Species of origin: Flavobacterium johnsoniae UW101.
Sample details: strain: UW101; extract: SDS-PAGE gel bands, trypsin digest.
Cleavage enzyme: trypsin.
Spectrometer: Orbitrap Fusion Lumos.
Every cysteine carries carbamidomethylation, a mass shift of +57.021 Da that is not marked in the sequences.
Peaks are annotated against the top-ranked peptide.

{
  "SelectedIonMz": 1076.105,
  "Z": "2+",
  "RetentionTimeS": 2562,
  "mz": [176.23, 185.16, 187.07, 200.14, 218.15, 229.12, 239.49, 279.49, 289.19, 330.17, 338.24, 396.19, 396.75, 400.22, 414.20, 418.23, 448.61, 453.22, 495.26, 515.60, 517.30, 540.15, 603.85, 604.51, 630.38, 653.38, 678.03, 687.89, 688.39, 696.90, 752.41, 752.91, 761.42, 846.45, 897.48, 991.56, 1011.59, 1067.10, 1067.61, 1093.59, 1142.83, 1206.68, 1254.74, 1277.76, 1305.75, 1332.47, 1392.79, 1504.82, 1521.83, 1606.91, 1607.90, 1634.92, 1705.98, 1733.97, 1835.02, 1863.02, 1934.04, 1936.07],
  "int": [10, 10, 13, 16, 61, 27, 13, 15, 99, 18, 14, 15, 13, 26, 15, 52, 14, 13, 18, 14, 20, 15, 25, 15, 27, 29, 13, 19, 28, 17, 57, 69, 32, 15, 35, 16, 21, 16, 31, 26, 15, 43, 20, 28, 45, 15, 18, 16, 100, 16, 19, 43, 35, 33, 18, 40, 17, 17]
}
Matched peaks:
* 218.15 = y2 +AK
* 289.19 = y3 +A
* 418.23 = y4 +E
* 517.30 = y5 +V
* 630.38 = y6 +L
* 846.45 = y8 +SE
* 1254.74 = y12
* 1011.59 = y19++
* 187.07 = b2 +EG
* 414.20 = b4 +LN
* 897.48 = b8
* 1093.59 = b10 +PV
* 1206.68 = b11 +I
* 603.85 = b11++
* 1305.75 = b12 +V
* 653.38 = b12++
* 1392.79 = b13 +S
* 696.90 = b13++
* 1521.83 = b14 +E
* 761.42 = b14++
* 1634.92 = b15 +L
* 1733.97 = b16 +V
* 1863.02 = b17 +E
* 1934.04 = b18 +A
* 200.14 = y2-H2O
* 400.22 = y4-H2O
* 1835.02 = y17-NH3
* 396.19 = b4-H2O
* 495.26 = b5-H2O
* 687.89 = b13-H2O++
* 1504.82 = b14-NH3
* 752.41 = b14-H2O++
* 752.91 = b14-NH3++
* 1277.76 = a12
* 1606.91 = a15
* 1705.98 = a16
* 1067.10 = precursor-H2O++
* 1067.61 = precursor-NH3++
* 229.12 = internal VE
* 330.17 = internal SEL
* 688.39 = b13-H2O++ isotope
* 1607.90 = a15 isotope
Proposed peptide: EGLNVEVRPVIVSELVEAAK
Probability correct: 99%
Chemical formula: C95H163N25O31 | Calculated monoisotopic mass: 2150.1947 Da | Cleavages seen: 13 of 19 | Species: Flavobacterium johnsoniae